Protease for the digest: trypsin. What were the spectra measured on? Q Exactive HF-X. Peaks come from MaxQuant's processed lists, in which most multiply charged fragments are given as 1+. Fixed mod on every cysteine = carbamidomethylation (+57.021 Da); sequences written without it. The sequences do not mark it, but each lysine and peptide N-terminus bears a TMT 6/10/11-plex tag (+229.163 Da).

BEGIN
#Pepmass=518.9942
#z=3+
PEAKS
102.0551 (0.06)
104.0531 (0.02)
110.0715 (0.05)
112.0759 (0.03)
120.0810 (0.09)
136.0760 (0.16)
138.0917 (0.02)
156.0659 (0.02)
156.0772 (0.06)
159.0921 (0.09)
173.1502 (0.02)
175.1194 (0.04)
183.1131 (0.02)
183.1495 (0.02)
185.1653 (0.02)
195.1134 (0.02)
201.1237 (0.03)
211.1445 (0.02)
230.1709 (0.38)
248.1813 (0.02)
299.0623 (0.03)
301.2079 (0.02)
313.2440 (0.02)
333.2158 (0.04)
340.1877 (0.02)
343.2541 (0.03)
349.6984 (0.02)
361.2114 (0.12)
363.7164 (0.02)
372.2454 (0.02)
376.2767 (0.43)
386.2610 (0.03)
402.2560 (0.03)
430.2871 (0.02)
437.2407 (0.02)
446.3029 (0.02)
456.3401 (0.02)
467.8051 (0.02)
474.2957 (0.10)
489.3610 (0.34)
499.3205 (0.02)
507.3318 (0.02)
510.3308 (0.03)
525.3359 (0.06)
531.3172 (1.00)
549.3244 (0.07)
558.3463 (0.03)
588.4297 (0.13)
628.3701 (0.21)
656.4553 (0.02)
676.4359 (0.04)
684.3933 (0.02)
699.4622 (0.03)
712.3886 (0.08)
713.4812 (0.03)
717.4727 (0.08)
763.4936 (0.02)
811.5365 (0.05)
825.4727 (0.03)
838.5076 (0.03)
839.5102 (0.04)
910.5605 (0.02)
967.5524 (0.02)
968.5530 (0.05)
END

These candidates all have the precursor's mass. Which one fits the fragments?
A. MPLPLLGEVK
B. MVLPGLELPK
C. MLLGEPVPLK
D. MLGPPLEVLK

Which one? D, MLGPPLEVLK. Ion types: b and y; matched: 2 for A, 2 for B, 4 for C and 10 for D.

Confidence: confident
Fragment ions: Imm-E (102.0551), Imm-M (104.0531), int(PL-CO) (183.1495), int(PP) (195.1134), int(PL) (211.1445), tag ion (230.1709), a1 (333.2158), int(PLE) (340.1877), b1 (361.2114), y1 (376.2767), int(PPLE) (437.2407), a2 (446.3029), b2 (474.2957), y2 (489.3610), b3 (531.3172), y3 (588.4297), b4 (628.3701), y4-H2O (699.4622), y4 (717.4727), b6 (838.5076), b7 (967.5524)